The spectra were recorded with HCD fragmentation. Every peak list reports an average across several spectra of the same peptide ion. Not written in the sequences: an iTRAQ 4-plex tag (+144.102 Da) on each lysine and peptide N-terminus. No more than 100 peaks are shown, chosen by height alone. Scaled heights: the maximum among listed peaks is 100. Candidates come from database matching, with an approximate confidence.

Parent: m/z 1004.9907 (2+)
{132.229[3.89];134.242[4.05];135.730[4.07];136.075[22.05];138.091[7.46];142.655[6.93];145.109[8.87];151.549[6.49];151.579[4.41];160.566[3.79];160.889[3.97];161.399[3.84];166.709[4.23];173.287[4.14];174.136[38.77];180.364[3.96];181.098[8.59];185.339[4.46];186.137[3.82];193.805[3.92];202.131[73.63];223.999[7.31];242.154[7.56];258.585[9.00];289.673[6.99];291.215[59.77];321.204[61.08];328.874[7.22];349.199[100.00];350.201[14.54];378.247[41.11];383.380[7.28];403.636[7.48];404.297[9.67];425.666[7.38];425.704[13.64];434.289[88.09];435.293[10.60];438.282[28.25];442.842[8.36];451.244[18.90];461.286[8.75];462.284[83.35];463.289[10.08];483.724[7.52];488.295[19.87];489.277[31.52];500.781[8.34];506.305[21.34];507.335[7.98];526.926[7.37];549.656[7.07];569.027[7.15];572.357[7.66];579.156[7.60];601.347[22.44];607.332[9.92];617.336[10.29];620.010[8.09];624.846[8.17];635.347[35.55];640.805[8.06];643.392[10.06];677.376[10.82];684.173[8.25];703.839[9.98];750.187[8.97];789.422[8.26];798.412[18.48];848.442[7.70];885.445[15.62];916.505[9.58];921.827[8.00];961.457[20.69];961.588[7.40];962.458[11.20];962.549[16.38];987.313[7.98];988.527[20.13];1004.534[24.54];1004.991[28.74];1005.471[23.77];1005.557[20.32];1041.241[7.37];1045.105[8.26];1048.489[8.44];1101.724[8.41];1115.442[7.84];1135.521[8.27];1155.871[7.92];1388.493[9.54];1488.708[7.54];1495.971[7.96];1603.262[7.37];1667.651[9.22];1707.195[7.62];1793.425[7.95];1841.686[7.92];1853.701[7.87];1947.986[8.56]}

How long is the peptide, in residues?
15 residues in total.

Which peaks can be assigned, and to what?
136.08  imm. Y
145.11  tag ion
174.14  a1
202.13  b1
291.22  y1
321.20  a2
349.20  b2
350.20  b2 isotope
378.25  y2
434.29  a3
435.29  a3 isotope
462.28  b3
463.29  b3 isotope
488.30  y3-H2O
489.28  y3-NH3
506.31  y3
617.34  y4-H2O
635.35  y4
789.42  b6
798.41  y5
885.45  y6
1004.99  precursor(2+)

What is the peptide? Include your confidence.
GFLPTEGDYSYEQSK
Match probability: 99%

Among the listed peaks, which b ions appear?
b1, b2, b3 and b6.

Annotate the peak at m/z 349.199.
The ion b2 accounts for m/z 349.199: the first 2 residues (GF), charge 1+.

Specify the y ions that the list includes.
y1, y2, y3, y4, y5 and y6.